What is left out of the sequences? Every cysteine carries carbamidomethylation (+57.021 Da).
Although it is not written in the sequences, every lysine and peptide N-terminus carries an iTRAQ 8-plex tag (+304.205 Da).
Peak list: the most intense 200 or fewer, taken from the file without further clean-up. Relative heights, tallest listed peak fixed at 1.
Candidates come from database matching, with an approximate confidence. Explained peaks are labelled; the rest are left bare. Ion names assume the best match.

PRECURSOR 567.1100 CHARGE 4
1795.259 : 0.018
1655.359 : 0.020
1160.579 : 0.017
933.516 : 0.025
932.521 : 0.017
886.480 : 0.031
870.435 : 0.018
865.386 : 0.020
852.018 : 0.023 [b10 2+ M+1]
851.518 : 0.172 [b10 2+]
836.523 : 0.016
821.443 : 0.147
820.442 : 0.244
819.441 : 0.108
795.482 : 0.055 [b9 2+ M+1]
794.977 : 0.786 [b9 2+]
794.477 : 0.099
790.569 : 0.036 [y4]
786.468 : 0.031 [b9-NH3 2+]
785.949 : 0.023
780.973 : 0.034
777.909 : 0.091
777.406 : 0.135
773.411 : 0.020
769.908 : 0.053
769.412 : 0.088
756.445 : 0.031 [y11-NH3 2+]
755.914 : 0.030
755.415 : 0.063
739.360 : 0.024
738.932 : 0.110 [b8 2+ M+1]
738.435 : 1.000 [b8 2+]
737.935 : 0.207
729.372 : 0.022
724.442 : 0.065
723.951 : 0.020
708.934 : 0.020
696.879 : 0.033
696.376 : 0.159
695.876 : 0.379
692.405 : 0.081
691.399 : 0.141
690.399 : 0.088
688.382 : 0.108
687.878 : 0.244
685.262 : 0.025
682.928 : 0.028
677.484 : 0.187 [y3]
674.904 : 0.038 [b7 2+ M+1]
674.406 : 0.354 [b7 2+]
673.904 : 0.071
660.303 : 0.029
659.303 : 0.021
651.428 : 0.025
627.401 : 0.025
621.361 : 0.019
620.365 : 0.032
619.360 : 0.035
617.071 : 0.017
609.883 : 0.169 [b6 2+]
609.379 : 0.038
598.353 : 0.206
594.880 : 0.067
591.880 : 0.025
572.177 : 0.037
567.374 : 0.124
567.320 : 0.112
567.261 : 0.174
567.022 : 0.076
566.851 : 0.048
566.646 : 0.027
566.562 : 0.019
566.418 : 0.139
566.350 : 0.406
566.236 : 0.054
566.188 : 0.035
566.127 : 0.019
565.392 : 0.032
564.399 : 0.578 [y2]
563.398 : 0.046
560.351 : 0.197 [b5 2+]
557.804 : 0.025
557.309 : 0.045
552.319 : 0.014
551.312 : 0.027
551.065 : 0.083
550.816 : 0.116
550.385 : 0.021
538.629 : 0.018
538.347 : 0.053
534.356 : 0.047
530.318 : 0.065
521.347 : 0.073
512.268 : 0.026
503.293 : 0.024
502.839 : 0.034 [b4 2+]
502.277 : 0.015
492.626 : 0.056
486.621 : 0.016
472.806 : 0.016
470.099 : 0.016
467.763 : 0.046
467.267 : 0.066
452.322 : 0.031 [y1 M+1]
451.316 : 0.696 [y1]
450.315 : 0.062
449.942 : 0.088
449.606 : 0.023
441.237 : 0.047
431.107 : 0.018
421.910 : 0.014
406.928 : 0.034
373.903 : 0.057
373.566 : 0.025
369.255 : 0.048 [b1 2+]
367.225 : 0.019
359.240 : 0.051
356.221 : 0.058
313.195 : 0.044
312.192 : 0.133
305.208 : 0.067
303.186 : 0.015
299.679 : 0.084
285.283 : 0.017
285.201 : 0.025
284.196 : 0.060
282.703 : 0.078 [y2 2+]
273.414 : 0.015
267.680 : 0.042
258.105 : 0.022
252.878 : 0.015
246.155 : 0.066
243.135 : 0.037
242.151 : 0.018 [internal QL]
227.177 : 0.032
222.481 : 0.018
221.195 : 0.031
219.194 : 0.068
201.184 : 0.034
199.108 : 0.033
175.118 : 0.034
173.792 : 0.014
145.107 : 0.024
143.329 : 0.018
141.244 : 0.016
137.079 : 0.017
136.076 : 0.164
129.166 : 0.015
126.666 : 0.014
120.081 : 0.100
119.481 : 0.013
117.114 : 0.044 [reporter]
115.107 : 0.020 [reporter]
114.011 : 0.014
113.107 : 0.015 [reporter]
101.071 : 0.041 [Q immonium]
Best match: KGPLDVEQLLLK
Estimated probability: 0.99
Other candidates: none close
Calculated monoisotopic mass: 2264.4236 Da; Precursor mass error: -5.6 ppm; Matched intensity: 39%; Protein match: AAA+ ATPase domain-containing protein (PHATRDRAFT_42434, B7FR99); Taxon: Phaeodactylum tricornutum; Observed mass: 2264.411 Da

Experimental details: Origin (species): Phaeodactylum tricornutum. Sample details: material: cells. Proteolytic enzyme: trypsin. What were the spectra measured on? LTQ Orbitrap Velos.